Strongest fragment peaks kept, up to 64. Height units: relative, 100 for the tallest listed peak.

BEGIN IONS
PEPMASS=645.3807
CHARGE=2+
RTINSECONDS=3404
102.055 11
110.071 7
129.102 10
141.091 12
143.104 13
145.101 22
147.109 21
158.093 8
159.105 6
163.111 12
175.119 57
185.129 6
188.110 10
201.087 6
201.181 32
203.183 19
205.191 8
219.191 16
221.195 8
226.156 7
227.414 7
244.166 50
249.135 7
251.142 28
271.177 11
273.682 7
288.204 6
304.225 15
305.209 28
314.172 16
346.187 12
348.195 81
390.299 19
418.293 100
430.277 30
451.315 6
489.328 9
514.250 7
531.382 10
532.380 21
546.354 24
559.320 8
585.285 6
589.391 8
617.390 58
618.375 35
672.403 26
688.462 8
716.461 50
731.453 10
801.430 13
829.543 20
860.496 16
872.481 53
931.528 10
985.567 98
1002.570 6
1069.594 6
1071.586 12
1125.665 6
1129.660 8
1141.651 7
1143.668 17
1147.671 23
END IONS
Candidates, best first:
1. [iTRAQ8plex]-LAELEAALR, fairly high
Formula: C50[13C]7H100N15[15N]O17 | Theoretical neutral mass: 1288.7658 Da | Mass error: -14.6 ppm | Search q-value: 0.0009 | Observed mass: 1288.747 Da
Fragment ions:
102.055 immonium E
158.093 y1-NH3
175.119 y1
271.177 y2-NH3
288.204 y2
314.172 int(AEL)
390.299 a1
418.293 b1
430.277 y4
489.328 b2
559.320 y5
618.375 b3
672.403 y6
731.453 b4
860.496 b5
872.481 y8
931.528 b6
1002.570 b7

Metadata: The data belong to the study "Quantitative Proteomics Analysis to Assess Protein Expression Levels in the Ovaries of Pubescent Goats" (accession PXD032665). Taxonomy: Capra hircus. Recorded for this sample: strain: Anhui white goat; material: ovary; itraq mix: prepubertal and pubertal ovaries. Digestion was done with trypsin. Spectrometer: Q Exactive HF.